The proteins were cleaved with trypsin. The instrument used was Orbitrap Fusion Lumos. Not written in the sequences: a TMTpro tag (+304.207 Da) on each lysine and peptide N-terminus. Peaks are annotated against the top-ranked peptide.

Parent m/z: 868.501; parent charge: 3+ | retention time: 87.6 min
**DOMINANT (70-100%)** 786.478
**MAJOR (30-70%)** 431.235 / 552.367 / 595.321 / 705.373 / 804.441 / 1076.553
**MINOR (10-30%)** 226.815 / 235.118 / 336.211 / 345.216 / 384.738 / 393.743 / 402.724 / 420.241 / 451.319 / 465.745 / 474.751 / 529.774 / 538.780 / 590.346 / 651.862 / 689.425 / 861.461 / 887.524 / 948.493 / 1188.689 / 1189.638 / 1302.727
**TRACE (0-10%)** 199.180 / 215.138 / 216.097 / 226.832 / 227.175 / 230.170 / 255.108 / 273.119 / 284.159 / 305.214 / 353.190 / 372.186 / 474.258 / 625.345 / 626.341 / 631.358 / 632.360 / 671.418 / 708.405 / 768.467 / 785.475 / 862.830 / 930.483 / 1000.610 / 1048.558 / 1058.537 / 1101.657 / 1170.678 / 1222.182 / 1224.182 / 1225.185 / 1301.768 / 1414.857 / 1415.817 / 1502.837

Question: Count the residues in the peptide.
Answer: 19 amino acid residues.

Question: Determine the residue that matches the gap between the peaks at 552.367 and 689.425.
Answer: A gap of 137.058 fits histidine (H), residue mass 137.059.

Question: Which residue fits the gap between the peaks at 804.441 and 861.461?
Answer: Gap of 57.020 observed, consistent with residue mass 57.021 for glycine (G).

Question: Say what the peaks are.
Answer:
451.319 → y1
552.367 → y2
689.425 → y3
345.216 → y3²⁺
786.478 → y4
393.743 → y4²⁺
887.524 → y5
1000.610 → y6
1101.657 → y7
1188.689 → y8
1301.768 → y9
1414.857 → y10
420.241 → b1
590.346 → b3
705.373 → b4
804.441 → b5
861.461 → b6
948.493 → b7
1076.553 → b8
1189.638 → b9
1302.727 → b10
1502.837 → b12
671.418 → y3-H2O
336.211 → y3-H2O²⁺
768.467 → y4-H2O
384.738 → y4-H2O²⁺
1170.678 → y8-H2O
930.483 → b7-H2O
1058.537 → b8-H2O
1048.558 → a8
862.830 → p-NH3³⁺
199.180 → LL-CO internal
215.138 → TL internal
216.097 → SQ internal
227.175 → LL internal
235.118 → PH internal
255.108 → GSQ-H2O internal
273.119 → GSQ internal
372.186 → VGSQ internal
305.214 → cleaved tag

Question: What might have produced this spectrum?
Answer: {"DGLDVGSQLLLSTLTPHTK": 0.99}

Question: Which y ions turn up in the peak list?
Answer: y1, y2, y3, y4, y5, y6, y7, y8, y9 and y10.